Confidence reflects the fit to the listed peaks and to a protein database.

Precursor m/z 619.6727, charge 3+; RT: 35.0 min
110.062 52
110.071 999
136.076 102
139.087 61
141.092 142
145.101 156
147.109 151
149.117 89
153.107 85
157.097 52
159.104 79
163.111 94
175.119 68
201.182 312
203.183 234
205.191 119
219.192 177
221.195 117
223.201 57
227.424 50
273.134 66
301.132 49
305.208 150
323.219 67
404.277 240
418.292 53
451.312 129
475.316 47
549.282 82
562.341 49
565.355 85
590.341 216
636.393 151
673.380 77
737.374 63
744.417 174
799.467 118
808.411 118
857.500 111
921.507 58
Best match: (itraq8)-VADM(ox)ALHYANK(itraq8) (very high)
Elemental formula: C68[13C]14H133N21[15N]2O23S | Calculated mass: 1856.0076 Da | Matched intensity: 51% | Cleavages seen: 8 of 10 | Organism: Capra hircus
Marked peaks: 110.071 -> H immonium; 136.076 -> Y immonium; 305.208 -> cleaved tag; 404.277 -> b1; 451.312 -> y1; 475.316 -> b2; 562.341 -> a3; 565.355 -> y2; 590.341 -> b3; 636.393 -> y3; 673.380 -> b4-CH4SO; 737.374 -> b4; 744.417 -> b5-CH4SO; 808.411 -> b5; 857.500 -> b6-CH4SO

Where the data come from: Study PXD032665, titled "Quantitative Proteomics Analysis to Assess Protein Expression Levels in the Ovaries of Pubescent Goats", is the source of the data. Source species: Capra hircus. The sample: strain: Anhui white goat; material: ovary; itraq mix: prepubertal and pubertal ovaries. Digestion enzyme: trypsin. Measurements were performed with Q Exactive HF as the instrument.